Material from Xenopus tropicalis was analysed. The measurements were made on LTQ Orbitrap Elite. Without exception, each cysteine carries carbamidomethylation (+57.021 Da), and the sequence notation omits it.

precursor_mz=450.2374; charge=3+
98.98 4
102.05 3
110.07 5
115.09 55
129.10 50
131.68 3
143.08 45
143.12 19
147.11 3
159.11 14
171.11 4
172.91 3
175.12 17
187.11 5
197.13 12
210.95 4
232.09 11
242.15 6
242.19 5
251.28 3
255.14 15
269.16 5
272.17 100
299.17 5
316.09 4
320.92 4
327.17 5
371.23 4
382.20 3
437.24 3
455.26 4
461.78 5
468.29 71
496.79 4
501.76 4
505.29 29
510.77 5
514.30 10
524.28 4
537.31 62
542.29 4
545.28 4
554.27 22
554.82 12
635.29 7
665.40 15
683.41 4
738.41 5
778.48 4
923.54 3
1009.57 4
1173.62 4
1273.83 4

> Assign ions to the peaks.
y1 at 175.12, y2 at 272.17, y4 at 468.29, y5 at 635.29, y6^2 at 382.20, y9^2 at 510.77, b2 at 143.08, b3 at 242.15, y2-17 at 255.14, y5-98 at 537.31, y5-98^2 at 269.16, y7-98 at 778.48, y9-98^2 at 461.78, y10-98 at 1009.57, y10-98^2 at 505.29, y10-18^2 at 545.28, y11-98^2 at 554.82, a2 at 115.09, int(AV-28) at 143.12, int(VS-28) at 159.11, int(AV) at 171.11, int(VS) at 187.11, int(PV) at 197.13, int(SGS) at 232.09, int(LK) at 242.19

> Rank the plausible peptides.
AAVSGSLKS[Phospho]PVPR
Est. probability: 99%

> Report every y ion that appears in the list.
y1, y2, y4, y5, y6 and y9.